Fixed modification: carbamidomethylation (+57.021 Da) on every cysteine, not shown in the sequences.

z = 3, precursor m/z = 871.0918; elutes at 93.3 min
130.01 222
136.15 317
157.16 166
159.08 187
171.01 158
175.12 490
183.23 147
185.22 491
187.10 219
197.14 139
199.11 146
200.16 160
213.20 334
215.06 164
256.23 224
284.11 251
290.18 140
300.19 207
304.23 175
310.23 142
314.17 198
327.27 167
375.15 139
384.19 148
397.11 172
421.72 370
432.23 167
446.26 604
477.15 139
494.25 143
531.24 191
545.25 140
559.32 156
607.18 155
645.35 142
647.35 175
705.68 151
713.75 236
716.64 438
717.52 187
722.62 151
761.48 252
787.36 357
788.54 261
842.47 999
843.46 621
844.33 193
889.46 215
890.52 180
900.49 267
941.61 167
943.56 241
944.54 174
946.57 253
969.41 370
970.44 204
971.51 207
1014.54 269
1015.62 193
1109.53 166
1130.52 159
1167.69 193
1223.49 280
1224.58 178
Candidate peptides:
1) IRDDFIEGYNLNM[Oxidation]ATPWIAAER (confident)
Backbone bonds with an ion: 13 of 21
Stretches of unproven order: I1-F5, I6-E7, L11-M13, P16-W17
Fragment matches: 842.47 y7, 843.46 y7 isotope, 446.26 y4, 175.12 y1, 421.72 y7²⁺, 136.15 imm Y, 1223.49 b10, 1014.54 y9, 946.57 b8, 943.56 y8, 889.46 b7, 1015.62 y9 isotope, 159.08 imm W, 1224.58 b10 isotope, 304.23 y2, 647.35 b5, 944.54 y8 isotope, 157.16 y1-H2O, 1109.53 b9, 559.32 y5, 375.15 y3

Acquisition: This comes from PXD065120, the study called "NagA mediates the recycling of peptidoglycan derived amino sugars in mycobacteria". This one is from Mycolicibacterium smegmatis. Sample conditions: material: whole cells; medium: Middlebrook 7H9; time: mid-exponential phase (OD600 0.8); genotype: nagA deletion mutant. Digestion protease: trypsin. Data were collected on Orbitrap Fusion. Fragment tolerance: 0.5 m/z.